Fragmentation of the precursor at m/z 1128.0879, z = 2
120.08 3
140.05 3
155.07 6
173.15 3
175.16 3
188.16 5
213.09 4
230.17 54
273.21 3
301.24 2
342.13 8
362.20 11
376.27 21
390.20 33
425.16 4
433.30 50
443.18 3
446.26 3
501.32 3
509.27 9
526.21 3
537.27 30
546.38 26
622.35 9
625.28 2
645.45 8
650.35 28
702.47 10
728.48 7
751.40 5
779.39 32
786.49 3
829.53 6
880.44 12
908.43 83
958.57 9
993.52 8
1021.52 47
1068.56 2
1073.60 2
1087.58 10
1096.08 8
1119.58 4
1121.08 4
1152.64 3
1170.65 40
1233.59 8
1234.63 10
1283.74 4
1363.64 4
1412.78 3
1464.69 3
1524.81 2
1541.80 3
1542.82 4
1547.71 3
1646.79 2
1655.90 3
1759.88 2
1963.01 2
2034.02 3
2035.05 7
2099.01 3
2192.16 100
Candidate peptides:
#1 [+229.1629]-C[+57.0215]FIEEIPDETM[+15.9949]VIGK[+229.1629] 99%
PTMs: a TMT 6/10/11-plex tag on the N-terminus, carbamidomethylation on C1, oxidation on M11 and a TMT 6/10/11-plex tag on K15
Chemical formula: C94[13C]8H165N19[15N]2O31S2
Monoisotopic mass: 2254.1631 Da
Precursor error: -0.8 ppm
Backbone bonds with an ion: 11 of 14
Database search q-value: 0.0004
Source protein: GOLD domain-containing protein (NEMVEDRAFT_v1g171497, A7SK51)
Species: Nematostella vectensis
Residues whose order the peaks leave open: P7-D8, E9-M11
Assigned peaks: y1 (376.27) | y2 (433.30) | y3 (546.38) | y4 (645.45) | b1 (390.20) | b2 (537.27) | b3 (650.35) | b4 (779.39) | b5 (908.43) | b6 (1021.52) | b8 (1233.59) | y5-CH4SO (728.48) | y6-CH4SO (829.53) | y7-CH4SO (958.57) | y8-CH4SO (1073.60) | y9-CH4SO (1170.65) | y10-CH4SO (1283.74) | y11-CH4SO (1412.78) | a1 (362.20) | a2 (509.27) | a3 (622.35) | a4 (751.40) | a5 (880.44) | a6 (993.52) | parent-CH4SO²⁺ (1096.08) | parent-NH3²⁺ (1119.58) | internal-PD (213.09) | internal-PDE (342.13) | internal-PDET (443.18) | imm. F (120.08) | cleaved tag (230.17)

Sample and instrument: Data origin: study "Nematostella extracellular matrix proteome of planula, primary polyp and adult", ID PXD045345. The sample was obtained from Nematostella vectensis. Conditions of this sample: material: decellularized mesoglea (extracellular matrix). The enzyme used for digestion was trypsin. MS used: Q Exactive.